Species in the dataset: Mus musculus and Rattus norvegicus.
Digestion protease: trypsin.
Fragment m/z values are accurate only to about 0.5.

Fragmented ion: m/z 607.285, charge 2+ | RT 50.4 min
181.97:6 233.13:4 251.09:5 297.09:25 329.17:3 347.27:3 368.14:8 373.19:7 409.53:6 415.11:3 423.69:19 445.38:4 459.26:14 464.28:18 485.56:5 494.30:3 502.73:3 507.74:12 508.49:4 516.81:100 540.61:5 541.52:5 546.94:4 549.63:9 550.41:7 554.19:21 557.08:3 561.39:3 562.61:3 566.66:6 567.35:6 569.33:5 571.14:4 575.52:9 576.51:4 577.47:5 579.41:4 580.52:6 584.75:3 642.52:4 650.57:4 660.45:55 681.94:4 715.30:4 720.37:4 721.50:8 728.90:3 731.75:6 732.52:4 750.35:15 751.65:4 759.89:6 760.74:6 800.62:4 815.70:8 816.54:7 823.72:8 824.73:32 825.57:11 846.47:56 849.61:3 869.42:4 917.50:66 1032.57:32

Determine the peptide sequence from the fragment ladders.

With m/z 607.285 and charge 2+, the precursor has a neutral mass of 1212.555 Da.

Here is the y series, read from the C-terminus and starting from water plus a proton (19.018):
y2 297.09: +278.07 = a gap that fits D + Y, or F + M, or M + M(+15.99) (order open)
y3 368.14: +71.05 = A
y4 554.19: +186.05 = W
y6 750.35: +196.16 = a gap that fits P + V (order open)
Beyond the last y ion, up to the whole peptide (MH+): 463.21 = a gap, left open

b series from the N-terminal end, starting value H+ (1.007):
b? 464.28: +463.27 = a gap, left open
b? 561.39: +97.11 = P
b? 660.45: +99.06 = V
b? 846.47: +186.02 = W
b? 917.50: +71.03 = A
b? 1032.57: +115.07 = D
What remains between the final b ion and the whole peptide (MH+, less water)? 162.98 = Y

Combined: <gap 463.27>PVWADY. These steps give only the mass of each gap.

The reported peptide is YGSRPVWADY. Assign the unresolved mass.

YGSR accounts for the 463.27 gap (calc. 463.218).
Total: 1212.556 Da calculated, 1212.555 Da from the precursor.

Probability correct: 0.99
Matched peaks: 297.09 y(2), 368.14 y(3), 554.19 y(4), 750.35 y(6), 464.28 b(4), 561.39 b(5), 660.45 b(6), 846.47 b(7), 423.69 b(7)^2, 917.50 b(8), 459.26 b(8)^2, 1032.57 b(9), 507.74 b(9)-18^2, 516.81 b(9)^2 or y(9)-18^2